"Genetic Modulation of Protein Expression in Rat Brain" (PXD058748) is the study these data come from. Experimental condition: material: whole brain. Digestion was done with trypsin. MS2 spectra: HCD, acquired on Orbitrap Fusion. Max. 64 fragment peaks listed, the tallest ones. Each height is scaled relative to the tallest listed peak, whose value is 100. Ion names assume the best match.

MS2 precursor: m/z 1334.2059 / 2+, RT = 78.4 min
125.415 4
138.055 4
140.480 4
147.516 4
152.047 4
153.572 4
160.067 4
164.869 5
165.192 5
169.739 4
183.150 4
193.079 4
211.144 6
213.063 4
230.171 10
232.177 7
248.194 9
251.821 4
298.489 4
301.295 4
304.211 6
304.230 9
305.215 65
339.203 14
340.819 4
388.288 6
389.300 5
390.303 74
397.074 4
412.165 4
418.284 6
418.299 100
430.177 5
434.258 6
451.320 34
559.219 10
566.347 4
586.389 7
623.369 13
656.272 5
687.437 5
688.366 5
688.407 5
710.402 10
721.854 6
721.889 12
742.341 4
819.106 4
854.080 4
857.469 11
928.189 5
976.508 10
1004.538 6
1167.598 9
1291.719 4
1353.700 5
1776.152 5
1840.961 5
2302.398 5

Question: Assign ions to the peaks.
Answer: {"451.320": "y1 +K[+304.2071]", "566.347": "y2 +D", "623.369": "y3 +G", "710.402": "y4 +S", "857.469": "y5 +F", "1004.538": "y6 +F", "1167.598": "y7 +Y", "1353.700": "y9 +SV", "418.299": "b1 +[+304.2071]-I", "586.389": "b3 +PA", "687.437": "b4 +T", "976.508": "b6 +C[+57.0215]E", "390.303": "a1", "183.150": "int PI-CO", "211.144": "int PI", "339.203": "int PIQ", "430.177": "int PATC[+57.0215]", "559.219": "int PATC[+57.0215]E", "656.272": "int PATC[+57.0215]EP", "688.366": "int PIQSVY", "305.215": "intact tag"}

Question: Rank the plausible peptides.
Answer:
- [+304.2071]-IPATC[+57.0215]EPIQSVYFFSGDK[+304.2071] | 0.99

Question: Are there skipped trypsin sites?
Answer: None present.

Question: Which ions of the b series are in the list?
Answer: b1, b3, b4 and b6.

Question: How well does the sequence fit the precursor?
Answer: We calculate m/z 1334.2028, so the error is +2.3 ppm.

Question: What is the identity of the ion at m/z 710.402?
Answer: m/z 710.402 is y4: the last 4 residues (SGDK), charge 1+.